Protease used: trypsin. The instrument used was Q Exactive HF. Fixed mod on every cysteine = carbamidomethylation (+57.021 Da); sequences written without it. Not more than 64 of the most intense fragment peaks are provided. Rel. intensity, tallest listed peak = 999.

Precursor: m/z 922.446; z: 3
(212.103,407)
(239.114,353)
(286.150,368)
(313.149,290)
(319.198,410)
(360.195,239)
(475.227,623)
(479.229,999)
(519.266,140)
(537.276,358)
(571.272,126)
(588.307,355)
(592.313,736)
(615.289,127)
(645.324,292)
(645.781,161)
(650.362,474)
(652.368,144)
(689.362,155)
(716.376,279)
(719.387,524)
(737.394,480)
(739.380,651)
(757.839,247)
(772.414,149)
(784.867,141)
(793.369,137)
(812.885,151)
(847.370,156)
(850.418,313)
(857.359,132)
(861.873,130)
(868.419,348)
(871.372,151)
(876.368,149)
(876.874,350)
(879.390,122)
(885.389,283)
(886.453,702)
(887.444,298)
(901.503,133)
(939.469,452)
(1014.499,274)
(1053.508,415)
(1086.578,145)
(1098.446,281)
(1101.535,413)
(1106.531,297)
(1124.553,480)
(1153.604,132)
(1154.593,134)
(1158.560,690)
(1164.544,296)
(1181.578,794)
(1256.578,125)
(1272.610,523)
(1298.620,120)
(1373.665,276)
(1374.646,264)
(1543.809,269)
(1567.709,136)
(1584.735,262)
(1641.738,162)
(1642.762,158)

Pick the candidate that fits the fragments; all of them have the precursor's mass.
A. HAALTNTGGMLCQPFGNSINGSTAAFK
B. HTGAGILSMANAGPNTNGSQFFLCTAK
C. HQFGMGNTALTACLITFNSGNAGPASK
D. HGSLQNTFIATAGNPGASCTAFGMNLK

Option B: HTGAGILSMANAGPNTNGSQFFLCTAK. Ion types: b and y; matched: 0 for A, 21 for B, 1 for C and 2 for D.

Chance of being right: 99%
Fragment matches:
- 319.198: y3
- 479.229: y4
- 592.313: y5
- 739.380: y6
- 886.453: y7
- 1014.499: y8
- 1101.535: y9
- 1158.560: y10
- 1272.610: y11
- 1373.665: y12
- 1584.735: y14
- 1641.738: y15
- 239.114: b2
- 537.276: b6
- 650.362: b7
- 737.394: b8
- 868.419: b9
- 939.469: b10
- 1053.508: b11
- 1124.553: b12
- 1181.578: b13
- 571.272: y10-NH3²⁺
- 1567.709: y14-NH3
- 812.885: y15-NH3²⁺
- 519.266: b6-H2O
- 719.387: b8-H2O
- 360.195: b8-H2O²⁺
- 850.418: b9-H2O
- 1106.531: b12-H2O
- 1164.544: b13-NH3
- 1374.646: b15-H2O
- 212.103: internal PN
- 313.149: internal PNT